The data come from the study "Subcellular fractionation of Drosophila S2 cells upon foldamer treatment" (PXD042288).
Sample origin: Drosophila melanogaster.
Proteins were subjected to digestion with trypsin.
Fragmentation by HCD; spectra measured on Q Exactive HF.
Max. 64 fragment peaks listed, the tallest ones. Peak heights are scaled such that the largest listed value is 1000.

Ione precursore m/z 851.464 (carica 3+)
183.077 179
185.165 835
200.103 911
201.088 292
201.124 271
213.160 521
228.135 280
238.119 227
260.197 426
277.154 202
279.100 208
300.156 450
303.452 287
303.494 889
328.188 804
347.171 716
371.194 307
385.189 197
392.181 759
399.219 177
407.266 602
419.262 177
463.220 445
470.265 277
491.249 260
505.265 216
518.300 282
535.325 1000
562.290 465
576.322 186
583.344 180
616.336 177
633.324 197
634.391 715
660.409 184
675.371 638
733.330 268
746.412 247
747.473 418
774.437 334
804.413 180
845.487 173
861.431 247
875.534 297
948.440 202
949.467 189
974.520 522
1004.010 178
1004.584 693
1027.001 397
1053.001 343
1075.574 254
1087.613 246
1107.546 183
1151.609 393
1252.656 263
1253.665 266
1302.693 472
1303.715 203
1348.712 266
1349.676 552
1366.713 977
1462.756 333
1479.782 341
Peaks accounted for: y2 +LK = 260.197 | y3 +F = 407.266 | y4 +Q = 535.325 | y5 +V = 634.391 | y6 +L = 747.473 | y7 +Q = 875.534 | y8 +E = 1004.584 | y9 +M(+15.99) = 1151.609 | y10 +T = 1252.656 | y11 +N = 1366.713 | y12 +I = 1479.782 | b2 +VL = 213.160 | b3 +D = 328.188 | b4 +Y = 491.249 | b6 +LA = 675.371 | b7 +V = 774.437 | b8 +A = 845.487 | b9 +E = 974.520 | y4-17 = 518.300 | y9-64 = 1087.613 | y11-18 = 1348.712 | y11-17 = 1349.676 | y12-17 = 1462.756 | a2 = 185.165 | int(AE-18) = 183.077 | int(AE) = 201.088 | int(IN) = 228.135 | int(YL) = 277.154 | int(DY) = 279.100 | int(VAE) = 300.156 | int(EQL) = 371.194 | int(LDY) = 392.181 | int(DYLA) = 463.220 | int(LDYL) = 505.265 | y10+i = 1253.665
ID: VLDYLAVAEVINTM(+15.99)EQLVQFLK [very high, 98%]
Modified residues: oxidation on M14; Elemental formula: C117H190N26O35S; Calculated mass: 2551.3608 Da; Bond coverage: 18 of 21; Protein: Vinculin (Vinc, O46037); Location: 140-161; Measured neutral mass: 2551.370 Da; Stretches of unproven order: V1-L2, L5-A6, L21-K22